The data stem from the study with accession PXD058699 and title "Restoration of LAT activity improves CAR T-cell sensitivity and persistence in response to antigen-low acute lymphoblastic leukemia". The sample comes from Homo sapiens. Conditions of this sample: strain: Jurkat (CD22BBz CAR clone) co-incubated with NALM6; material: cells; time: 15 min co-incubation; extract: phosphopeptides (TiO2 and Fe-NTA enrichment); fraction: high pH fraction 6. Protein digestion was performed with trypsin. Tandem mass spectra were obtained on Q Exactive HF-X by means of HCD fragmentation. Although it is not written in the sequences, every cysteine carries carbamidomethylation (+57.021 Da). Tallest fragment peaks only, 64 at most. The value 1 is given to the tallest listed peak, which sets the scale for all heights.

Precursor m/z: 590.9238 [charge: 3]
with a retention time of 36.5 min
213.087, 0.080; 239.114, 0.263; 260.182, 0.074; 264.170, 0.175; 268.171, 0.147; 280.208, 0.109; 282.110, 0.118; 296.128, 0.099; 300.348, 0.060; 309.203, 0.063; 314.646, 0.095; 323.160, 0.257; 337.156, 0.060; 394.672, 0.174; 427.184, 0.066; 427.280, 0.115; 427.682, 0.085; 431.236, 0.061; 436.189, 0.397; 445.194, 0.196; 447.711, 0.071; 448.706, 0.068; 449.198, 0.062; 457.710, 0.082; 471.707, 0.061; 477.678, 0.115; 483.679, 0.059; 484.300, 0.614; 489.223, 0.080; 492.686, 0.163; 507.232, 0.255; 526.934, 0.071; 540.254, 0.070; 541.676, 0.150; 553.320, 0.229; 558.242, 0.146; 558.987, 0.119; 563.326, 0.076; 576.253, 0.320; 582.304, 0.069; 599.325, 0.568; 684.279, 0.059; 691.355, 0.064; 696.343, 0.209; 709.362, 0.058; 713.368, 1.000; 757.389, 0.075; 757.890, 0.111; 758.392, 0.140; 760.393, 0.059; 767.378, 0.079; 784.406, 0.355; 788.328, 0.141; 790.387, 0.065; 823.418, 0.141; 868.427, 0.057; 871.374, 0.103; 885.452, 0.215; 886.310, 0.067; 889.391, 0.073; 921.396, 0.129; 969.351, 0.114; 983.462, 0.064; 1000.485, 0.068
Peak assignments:
280.208  y_2 +VR(+6.02)
427.280  y_3 +F
484.300  y_4 +G
599.325  y_5 +D
713.368  y_6 +N
784.406  y_7 +A
885.452  y_8 +T
1000.485  y_9 +D
239.114  b_2 +HT
507.232  b_5 +GPN
886.310  b_8 +S(+79.97)PD
582.304  y_5-NH3
696.343  y_6-NH3
767.378  y_7-NH3
868.427  y_8-NH3
983.462  y_9-NH3
489.223  b_5-H2O
576.253  b_6-H3PO4
337.156  b_7-H3PO4 2+
788.328  b_8-H3PO4
394.672  b_8-H3PO4 2+
969.351  b_9-H2O
445.194  b_9-H3PO4 2+
213.087  int(PD)
Best candidate: HTGPNS(+79.97)PDTANDGFVR(+6.02), probability 0.99
Molecular formula: C64[13C]6H106N23O29P
Monoisotopic mass: 1769.7466 Da
Precursor error: +1.7 ppm
Matched intensity: 55%
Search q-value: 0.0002
Neutral mass: 1769.750 Da
Order not fixed by the main ion series: H1-T2, G3-N5, S6-P7, V15-R16